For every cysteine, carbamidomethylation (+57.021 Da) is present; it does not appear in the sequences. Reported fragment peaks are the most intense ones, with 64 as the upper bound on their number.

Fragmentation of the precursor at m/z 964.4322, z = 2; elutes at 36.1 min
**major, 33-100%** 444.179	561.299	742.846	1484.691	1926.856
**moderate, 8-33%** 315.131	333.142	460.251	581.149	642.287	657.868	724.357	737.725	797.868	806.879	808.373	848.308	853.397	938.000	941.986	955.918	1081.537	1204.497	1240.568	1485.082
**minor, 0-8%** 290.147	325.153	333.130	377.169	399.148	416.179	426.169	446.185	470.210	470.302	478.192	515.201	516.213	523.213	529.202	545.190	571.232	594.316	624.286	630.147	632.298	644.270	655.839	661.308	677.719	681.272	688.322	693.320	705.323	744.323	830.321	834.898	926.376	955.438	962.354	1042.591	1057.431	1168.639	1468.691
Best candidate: EADQPFCNLEYTGIDR - 99%
Monoisotopic mass: 1926.8418 Da
Explained intensity: 55%
Precursor neutral mass: 1926.850 Da
Assigned peaks: 290.147 [y2]; 460.251 [y4]; 561.299 [y5]; 724.357 [y6]; 853.397 [y7]; 1240.568 [y10]; 1484.691 [y12]; 742.846 [y12^2+]; 806.879 [y13^2+]; 444.179 [b4]; 848.308 [b7]; 962.354 [b8]; 1204.497 [b10]; 797.868 [y13-18^2+]; 426.169 [b4-18]; 523.213 [b5-18]; 830.321 [b7-18]; 1057.431 [b9-18]; 416.179 [a4]; 955.438 [prec-18^2+]; 955.918 [prec-17^2+]; 315.131 [internal-ADQ]

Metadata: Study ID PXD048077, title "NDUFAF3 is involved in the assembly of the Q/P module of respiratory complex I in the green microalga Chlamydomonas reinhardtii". The sample was prepared from Chlamydomonas reinhardtii. The study asks how mitochondrial complex I, including the ferredoxin bridge and carbonic anhydrase domain, is assembled in Chlamydomonas reinhardtii, focusing on the assembly factor NDUFAF3. Mitochondria from a strain with C-terminally 3xFLAG-tagged NDUFAF3 were used for anti-FLAG immunoprecipitations, compared with wild-type mitochondria. Protein G immunoprecipitations with or without TYKY antibodies were also run, and interacting proteins were identified by mass spectrometry. Purified mitochondria lysed in DDM/Triton buffer; FLAG or Protein G (anti-TYKY) immunoprecipitation; eluates reduced, alkylated, trypsin digested; nanoElute 2 on Aurora C18 column, 70 min gradient, TIMS-TOF Pro 2, DDA. Protease for the digest: trypsin. Instrument of acquisition: Q Exactive.